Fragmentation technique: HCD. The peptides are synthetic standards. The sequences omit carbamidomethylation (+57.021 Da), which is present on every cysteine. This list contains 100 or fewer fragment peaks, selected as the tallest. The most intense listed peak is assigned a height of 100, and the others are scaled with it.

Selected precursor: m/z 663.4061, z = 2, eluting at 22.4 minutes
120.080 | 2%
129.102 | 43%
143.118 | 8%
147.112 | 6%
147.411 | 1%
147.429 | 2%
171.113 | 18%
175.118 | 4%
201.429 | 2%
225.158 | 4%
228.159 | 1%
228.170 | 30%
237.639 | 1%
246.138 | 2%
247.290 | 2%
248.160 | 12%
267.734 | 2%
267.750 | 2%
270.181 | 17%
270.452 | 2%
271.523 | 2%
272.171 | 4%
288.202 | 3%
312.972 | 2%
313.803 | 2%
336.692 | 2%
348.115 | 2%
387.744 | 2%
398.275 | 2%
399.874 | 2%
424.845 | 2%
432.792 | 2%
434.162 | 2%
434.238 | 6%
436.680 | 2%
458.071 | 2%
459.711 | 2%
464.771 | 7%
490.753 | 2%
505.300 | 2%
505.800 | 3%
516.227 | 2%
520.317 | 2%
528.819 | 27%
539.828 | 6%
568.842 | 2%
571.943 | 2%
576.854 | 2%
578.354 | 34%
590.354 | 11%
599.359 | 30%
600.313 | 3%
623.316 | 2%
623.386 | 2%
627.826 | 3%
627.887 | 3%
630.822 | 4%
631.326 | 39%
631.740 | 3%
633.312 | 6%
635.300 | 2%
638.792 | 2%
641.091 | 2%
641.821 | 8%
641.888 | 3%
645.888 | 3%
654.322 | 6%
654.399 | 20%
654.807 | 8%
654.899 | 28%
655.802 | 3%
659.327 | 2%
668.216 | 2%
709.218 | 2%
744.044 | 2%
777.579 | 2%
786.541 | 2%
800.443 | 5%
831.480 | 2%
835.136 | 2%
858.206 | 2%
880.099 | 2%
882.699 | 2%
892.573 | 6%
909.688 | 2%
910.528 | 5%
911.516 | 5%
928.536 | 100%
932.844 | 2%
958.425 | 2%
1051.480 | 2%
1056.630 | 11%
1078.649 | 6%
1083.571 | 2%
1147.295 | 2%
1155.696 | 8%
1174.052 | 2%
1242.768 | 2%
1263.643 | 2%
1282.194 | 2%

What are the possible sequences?
1) AVVKPQRIWTK [99%]

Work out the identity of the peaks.
y1-H2O (129.10), a2 (143.12), y1 (147.11), b2 (171.11), VK internal (228.17), y2 (248.16), b3 (270.18), b4 (398.28), y3 (434.24), y7²⁺ (464.77), y8²⁺ (528.82), b9²⁺ (539.83), y9²⁺ (578.35), b10²⁺ (590.35), b6 (623.39), y10²⁺ (627.89), prec-H2O²⁺ (654.40), prec-H2O²⁺ 13C (654.90), y6 (831.48), b8 (892.57), y7-H2O (910.53), y7-NH3 (911.52), y7 (928.54), y8 (1056.63), b9 (1078.65), y9 (1155.70)

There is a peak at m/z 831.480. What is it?
The peak at m/z 831.480 belongs to y6, i.e. the last 6 residues (QRIWTK), charge 1+.

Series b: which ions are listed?
b2, b3, b4, b6, b8, b9 and b10.